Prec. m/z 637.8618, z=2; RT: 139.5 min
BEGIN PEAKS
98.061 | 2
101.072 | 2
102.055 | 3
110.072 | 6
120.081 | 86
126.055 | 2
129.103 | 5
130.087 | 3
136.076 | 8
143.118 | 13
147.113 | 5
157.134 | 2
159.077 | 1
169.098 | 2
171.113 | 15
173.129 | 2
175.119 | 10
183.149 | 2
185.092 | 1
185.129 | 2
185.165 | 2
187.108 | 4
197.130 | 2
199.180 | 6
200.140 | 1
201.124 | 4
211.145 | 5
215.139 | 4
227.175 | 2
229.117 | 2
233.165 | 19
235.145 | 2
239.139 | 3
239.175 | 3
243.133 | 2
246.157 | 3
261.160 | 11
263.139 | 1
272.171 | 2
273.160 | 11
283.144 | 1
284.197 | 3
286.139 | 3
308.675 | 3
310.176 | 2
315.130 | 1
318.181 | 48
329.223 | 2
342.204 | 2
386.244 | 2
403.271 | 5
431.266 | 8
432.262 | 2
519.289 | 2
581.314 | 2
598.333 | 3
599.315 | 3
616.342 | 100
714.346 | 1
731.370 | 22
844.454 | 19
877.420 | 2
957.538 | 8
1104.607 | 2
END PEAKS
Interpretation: GLFLIDPSGTVR 0.99
Formula: C58H95N15O17
Precursor mass error: +4.7 ppm
Bonds covered: 7 of 11
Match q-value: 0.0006
Protein: Probable peroxiredoxin prdx-3 (prdx-3, Q21824)
Location: 155-166
Protein's organism: Caenorhabditis elegans
Precursor neutral mass: 1273.709 Da
Stretches of unproven order: G1-L2, S8-V11
Assigned peaks:
616.342,y6
120.081,immonium F
318.181,b3
731.370,y7
844.454,y8
233.165,int(LF-28)
171.113,b2
143.118,a2
261.160,int(LF)
175.119,y1
957.538,y9
431.266,b4
199.180,int(LI-28)
403.271,a4
201.124,int(TV)
599.315,y6-17
598.333,y6-18
308.675,y6^2
227.175,int(LI)
229.117,int(ID)
342.204,int(LID)
173.129,int(TV-28)
519.289,y5
1104.607,y10
714.346,y7-17
185.092,int(PS)
159.077,int(GT)

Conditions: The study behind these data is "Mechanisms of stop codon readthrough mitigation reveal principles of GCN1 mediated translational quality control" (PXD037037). Organisms in this study: Caenorhabditis elegans and Homo sapiens. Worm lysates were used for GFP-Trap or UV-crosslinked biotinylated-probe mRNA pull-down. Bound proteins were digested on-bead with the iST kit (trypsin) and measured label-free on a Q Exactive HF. enzyme=trypsin. Measured on Q Exactive HF (HCD).